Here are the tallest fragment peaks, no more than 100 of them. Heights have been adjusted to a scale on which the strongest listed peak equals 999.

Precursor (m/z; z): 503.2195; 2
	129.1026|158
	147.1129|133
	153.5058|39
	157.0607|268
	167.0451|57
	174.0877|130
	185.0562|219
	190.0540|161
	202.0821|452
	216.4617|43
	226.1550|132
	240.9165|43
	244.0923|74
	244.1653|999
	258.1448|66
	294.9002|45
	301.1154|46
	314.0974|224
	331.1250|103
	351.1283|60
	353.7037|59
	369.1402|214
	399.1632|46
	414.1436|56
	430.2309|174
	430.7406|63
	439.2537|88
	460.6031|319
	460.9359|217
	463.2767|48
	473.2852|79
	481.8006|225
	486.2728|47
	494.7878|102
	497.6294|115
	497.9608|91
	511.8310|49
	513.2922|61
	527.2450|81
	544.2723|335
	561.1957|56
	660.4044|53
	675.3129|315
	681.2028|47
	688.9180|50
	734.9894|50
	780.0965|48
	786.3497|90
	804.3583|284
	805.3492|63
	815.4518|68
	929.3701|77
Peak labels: 147.1129: y1 +K, 244.1653: y2 +P, 430.2309: y4 +GE, 544.2723: y5 +N, 675.3129: y6 +M, 804.3583: y7 +E, 202.0821: b2 +SN, 331.1250: b3 +E, 129.1026: y1-H2O, 226.1550: y2-H2O, 527.2450: y5-NH3, 786.3497: y7-H2O, 185.0562: b2-NH3, 314.0974: b3-NH3, 174.0877: a2, 244.0923: internal NE, 301.1154: internal NGE
Interpretation: SNEMNGEPK
Assignment confidence: 0.99
Modifications: none
Molecular formula: C39H64N12O17S
Calculated mass: 1004.4233 Da
Precursor error: +1.1 ppm
Backbone bonds with an ion: 6 of 8
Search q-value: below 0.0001
Protein match: Zinc finger protein 608-like isoform X1 (LOC113505134, A0A7E5WT87)

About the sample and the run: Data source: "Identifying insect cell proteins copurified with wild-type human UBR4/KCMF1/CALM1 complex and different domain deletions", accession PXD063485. The sample was taken from Trichoplusia ni. Sample details: strain: High Five cells; material: purified recombinant human UBR4/KCMF1/CALM1 complex with copurified insect proteins; extract: HisTrap affinity and size-exclusion purification. The digesting enzyme was trypsin. Precursors were fragmented using HCD; instrument: Orbitrap Exploris 480.